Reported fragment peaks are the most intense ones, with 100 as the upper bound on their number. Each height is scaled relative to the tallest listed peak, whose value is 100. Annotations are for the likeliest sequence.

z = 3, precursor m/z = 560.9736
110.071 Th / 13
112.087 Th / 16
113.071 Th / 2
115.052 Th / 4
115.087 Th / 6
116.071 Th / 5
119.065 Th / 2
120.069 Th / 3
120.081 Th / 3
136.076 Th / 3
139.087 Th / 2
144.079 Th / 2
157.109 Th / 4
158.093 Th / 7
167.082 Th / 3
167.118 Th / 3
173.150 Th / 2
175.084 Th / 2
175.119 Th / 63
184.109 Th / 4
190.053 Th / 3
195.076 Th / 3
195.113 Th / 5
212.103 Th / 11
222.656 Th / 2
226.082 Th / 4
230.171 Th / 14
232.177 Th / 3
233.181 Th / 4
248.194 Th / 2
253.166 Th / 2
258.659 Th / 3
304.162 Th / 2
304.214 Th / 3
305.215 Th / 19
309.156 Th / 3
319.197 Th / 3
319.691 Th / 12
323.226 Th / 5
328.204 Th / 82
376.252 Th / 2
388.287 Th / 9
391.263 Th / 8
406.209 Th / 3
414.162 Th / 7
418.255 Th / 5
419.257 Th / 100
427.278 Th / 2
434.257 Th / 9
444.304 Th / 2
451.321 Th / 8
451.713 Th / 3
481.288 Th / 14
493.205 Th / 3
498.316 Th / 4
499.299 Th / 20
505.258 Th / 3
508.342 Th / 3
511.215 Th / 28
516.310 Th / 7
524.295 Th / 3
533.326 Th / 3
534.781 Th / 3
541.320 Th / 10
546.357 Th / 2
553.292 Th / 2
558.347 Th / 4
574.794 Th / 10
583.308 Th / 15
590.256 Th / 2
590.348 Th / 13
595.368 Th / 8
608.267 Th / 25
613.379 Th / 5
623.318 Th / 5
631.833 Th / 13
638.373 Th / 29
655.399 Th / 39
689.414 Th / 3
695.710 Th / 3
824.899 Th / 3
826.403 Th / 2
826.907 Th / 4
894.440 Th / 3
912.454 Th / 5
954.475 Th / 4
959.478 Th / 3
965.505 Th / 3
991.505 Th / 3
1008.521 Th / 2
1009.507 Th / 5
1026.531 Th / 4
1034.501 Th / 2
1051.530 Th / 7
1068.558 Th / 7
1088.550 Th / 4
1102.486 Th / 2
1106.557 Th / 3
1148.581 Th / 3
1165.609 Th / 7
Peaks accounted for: [(175.119, "y1 +R"), (444.304, "y3 +LR"), (222.656, "y3^2+"), (558.347, "y4 +N"), (655.399, "y5 +P"), (328.204, "y5^2+"), (1068.558, "y9"), (534.781, "y9^2+"), (1165.609, "y10 +P"), (583.308, "y10^2+"), (631.833, "y11^2+ +P"), (419.257, "b1 +[TMTpro]-N"), (516.310, "b2 +P"), (157.109, "y1-H2O"), (158.093, "y1-NH3"), (427.278, "y3-NH3"), (541.320, "y4-NH3"), (638.373, "y5-NH3"), (319.691, "y5-NH3^2+"), (954.475, "y8-NH3"), (1051.530, "y9-NH3"), (1148.581, "y10-NH3"), (574.794, "y10-NH3^2+"), (623.318, "y11-NH3^2+"), (391.263, "a1"), (167.118, "internal PP-CO"), (184.109, "internal PN-CO"), (195.113, "internal PP"), (212.103, "internal PN"), (309.156, "internal PPN"), (406.209, "internal PPPN"), (414.162, "internal PNSD"), (481.288, "internal PNLR"), (511.215, "internal PPNSD"), (608.267, "internal PPPNSD"), (112.087, "imm R-NH3"), (305.215, "intact tag")]
Peptide matches:
1. [TMTpro]-NPPPNSDPNLRR 99%
Formula: C65[13C]7H118N22[15N]2O22
Calculated monoisotopic mass: 1679.9028 Da
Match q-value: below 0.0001
Source protein: Far upstream element-binding protein 3 (FUBP3, Q96I24)
Organism: Homo sapiens
Stretches of unproven order: P4-D7, L10-R11

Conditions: Species sampled: Homo sapiens. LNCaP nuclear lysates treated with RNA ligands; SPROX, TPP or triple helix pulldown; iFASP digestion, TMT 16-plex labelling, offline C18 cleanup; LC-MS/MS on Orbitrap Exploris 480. Sample conditions: strain: LNCaP; material: nuclear lysate. Protease: trypsin. Fragmentation: HCD; instrument: Orbitrap Exploris 480.